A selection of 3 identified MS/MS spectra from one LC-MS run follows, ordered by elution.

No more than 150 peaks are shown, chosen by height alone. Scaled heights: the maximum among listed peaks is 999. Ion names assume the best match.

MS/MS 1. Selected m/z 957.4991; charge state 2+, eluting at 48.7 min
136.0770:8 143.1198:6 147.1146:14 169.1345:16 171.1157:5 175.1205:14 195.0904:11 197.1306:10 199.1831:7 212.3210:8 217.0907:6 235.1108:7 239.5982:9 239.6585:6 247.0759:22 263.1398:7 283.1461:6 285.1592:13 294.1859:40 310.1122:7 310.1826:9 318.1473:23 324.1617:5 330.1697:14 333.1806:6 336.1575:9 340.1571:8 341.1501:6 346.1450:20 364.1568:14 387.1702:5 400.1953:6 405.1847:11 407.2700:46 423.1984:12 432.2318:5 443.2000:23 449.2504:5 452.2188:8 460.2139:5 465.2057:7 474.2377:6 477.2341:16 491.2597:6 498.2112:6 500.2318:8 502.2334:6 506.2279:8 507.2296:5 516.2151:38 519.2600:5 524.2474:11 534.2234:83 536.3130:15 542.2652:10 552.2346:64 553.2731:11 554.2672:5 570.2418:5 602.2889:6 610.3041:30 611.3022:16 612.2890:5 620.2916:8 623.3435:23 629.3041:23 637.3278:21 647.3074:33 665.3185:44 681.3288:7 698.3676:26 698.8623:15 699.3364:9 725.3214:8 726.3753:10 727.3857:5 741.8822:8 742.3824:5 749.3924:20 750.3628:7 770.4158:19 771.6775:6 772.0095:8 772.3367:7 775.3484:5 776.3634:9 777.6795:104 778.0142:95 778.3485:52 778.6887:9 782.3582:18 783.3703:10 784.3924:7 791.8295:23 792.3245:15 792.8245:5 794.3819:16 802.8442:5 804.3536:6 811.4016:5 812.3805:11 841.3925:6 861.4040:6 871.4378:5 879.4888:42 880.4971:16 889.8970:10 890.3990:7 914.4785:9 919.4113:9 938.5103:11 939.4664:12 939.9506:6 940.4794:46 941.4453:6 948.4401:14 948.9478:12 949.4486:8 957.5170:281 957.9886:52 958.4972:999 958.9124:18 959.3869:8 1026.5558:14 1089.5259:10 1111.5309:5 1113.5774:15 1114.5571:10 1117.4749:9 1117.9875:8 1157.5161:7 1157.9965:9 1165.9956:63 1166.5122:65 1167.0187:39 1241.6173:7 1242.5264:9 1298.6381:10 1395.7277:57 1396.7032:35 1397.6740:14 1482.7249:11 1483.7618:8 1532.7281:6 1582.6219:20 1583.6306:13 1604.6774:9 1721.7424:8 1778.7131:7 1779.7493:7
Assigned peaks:
m/z 175.1205: y1
m/z 879.4888: y8
m/z 1026.5558: y9
m/z 1113.5774: y10
m/z 1395.7277: y13
m/z 698.3676: y13(2+)
m/z 741.8822: y14(2+)
m/z 171.1157: b2
m/z 285.1592: b3
m/z 432.2318: b4
m/z 519.2600: b5
m/z 502.2334: b5-17
m/z 1114.5571: b11-18
m/z 143.1198: a2
m/z 742.3824: y14(2+) M+1
m/z 880.4971: y8 M+1
Call: GLNFSPGQSFPASQAHLR - probable, 90%
Bond coverage: 8 of 17 | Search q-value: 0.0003 | Protein: Alpha-2-macroglobulin (A2M, Q7SIH1) | Species: Bos taurus | Order not fixed by the main ion series: G1-L2, P6-Q8, P11-L17

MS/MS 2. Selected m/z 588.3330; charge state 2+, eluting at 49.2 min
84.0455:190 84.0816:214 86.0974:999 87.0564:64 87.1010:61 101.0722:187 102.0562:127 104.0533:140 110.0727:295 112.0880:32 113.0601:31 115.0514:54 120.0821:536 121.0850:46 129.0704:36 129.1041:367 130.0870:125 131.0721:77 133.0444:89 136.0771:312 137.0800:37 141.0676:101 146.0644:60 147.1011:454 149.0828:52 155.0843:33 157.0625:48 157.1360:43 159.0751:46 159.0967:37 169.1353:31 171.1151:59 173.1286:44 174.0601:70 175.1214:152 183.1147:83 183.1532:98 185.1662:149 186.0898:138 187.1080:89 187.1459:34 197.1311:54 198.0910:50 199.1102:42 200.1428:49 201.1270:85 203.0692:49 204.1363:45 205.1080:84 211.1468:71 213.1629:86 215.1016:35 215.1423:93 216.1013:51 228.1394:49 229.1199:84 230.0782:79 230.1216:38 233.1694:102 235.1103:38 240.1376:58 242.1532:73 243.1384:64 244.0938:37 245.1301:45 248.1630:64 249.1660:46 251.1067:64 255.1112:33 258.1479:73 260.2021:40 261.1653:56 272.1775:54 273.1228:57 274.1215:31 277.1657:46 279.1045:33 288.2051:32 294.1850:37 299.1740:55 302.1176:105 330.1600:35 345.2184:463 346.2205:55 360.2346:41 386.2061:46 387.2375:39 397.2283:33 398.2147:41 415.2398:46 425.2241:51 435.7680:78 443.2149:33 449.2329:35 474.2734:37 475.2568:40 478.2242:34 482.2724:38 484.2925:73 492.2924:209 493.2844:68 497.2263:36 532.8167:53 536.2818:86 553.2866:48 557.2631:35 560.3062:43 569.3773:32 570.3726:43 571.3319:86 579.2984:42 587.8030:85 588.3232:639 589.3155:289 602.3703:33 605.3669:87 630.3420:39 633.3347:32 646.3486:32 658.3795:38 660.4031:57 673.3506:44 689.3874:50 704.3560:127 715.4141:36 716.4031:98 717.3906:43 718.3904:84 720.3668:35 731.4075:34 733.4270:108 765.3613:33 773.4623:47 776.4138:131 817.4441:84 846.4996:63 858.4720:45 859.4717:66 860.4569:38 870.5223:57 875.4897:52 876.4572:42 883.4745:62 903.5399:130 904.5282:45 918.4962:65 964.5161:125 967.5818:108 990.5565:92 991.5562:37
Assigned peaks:
m/z 248.1630: y2
m/z 345.2184: y3
m/z 492.2924: y4
m/z 605.3669: y5
m/z 733.4270: y6
m/z 846.4996: y7
m/z 903.5399: y8
m/z 990.5565: y9
m/z 115.0514: b2
m/z 186.0898: b3
m/z 273.1228: b4
m/z 129.1041: y1-18
m/z 130.0870: y1-17
m/z 474.2734: y4-18
m/z 475.2568: y4-17
m/z 715.4141: y6-18
m/z 716.4031: y6-17
m/z 415.2398: y7-17(2+)
m/z 255.1112: b4-18
m/z 425.2241: b6-18
m/z 553.2866: b7-18
m/z 87.0564: a2
m/z 198.0910: int GAS-18
m/z 216.1013: int GAS
m/z 240.1376: int SGL-18
m/z 258.1479: int SGL
m/z 299.1740: int GLQ
m/z 386.2061: int SGLQ
m/z 84.0455: imm Q-17
m/z 84.0816: imm K-17
m/z 86.0974: imm L/I
m/z 101.0722: imm Q
m/z 120.0821: imm F
m/z 87.1010: imm L/I M+1
m/z 121.0850: imm F M+1
m/z 346.2205: y3 M+1
m/z 991.5562: y9 M+1
Call: GGASGLQIFPTK - confident, 99%
Bond coverage: 9 of 11 | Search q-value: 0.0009 | Protein: Nuclear pore complex protein Nup214 (NUP214, P35658) | Species: Homo sapiens | Order not fixed by the main ion series: T11-K12

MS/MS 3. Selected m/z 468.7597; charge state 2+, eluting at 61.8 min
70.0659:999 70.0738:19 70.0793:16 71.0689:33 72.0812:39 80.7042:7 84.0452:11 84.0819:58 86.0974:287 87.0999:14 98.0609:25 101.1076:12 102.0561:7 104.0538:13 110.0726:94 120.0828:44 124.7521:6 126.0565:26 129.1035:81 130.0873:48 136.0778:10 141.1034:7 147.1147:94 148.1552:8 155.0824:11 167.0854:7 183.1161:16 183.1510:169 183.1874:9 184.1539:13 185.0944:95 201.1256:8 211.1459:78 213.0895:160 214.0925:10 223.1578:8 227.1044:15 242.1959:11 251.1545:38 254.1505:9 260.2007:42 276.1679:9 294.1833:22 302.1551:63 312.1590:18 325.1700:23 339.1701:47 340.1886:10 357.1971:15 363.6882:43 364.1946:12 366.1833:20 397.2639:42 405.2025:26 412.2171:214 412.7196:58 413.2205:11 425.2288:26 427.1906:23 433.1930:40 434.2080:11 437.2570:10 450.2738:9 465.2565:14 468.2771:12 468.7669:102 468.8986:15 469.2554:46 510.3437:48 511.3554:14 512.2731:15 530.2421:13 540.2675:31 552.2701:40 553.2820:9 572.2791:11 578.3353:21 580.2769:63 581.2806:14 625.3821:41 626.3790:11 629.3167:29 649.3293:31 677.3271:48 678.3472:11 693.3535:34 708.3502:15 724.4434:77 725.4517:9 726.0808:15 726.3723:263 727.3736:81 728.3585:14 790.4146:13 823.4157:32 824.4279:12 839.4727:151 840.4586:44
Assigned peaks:
m/z 147.1147: y1
m/z 294.1833: y2
m/z 425.2288: y3
m/z 629.3167: y5
m/z 726.3723: y6
m/z 363.6882: y6(2+)
m/z 823.4157: y7
m/z 412.2171: y7(2+)
m/z 211.1459: b2
m/z 790.4146: b7
m/z 129.1035: y1-18
m/z 130.0873: y1-17
m/z 183.1510: a2
m/z 155.0824: int PG
m/z 302.1551: int PGF
m/z 433.1930: int PGFM
m/z 70.0659: imm P
m/z 84.0819: imm K-17
m/z 86.0974: imm L/I
m/z 101.1076: imm K
m/z 104.0538: imm M
m/z 120.0828: imm F
m/z 71.0689: imm P M+1
m/z 87.0999: imm L/I M+1
m/z 184.1539: a2 M+1
m/z 412.7196: y7(2+) M+1
m/z 413.2205: y7(2+) M+2
m/z 727.3736: y6 M+1
Call: LPPGFMFK - confident, 99%
Bond coverage: 6 of 7 | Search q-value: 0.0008 | Protein: Myc box-dependent-interacting protein 1 (BIN1, O00499) | Species: Homo sapiens | Order not fixed by the main ion series: G4-F5

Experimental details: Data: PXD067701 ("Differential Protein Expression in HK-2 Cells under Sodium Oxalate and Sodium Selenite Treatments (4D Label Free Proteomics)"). The biological source of the sample is Homo sapiens. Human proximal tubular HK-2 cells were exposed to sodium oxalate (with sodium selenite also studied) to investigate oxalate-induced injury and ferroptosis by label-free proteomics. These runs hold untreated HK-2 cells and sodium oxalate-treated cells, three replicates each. Proteolysis was carried out with trypsin. Instrument used: Q Exactive. Fragmentation used: HCD.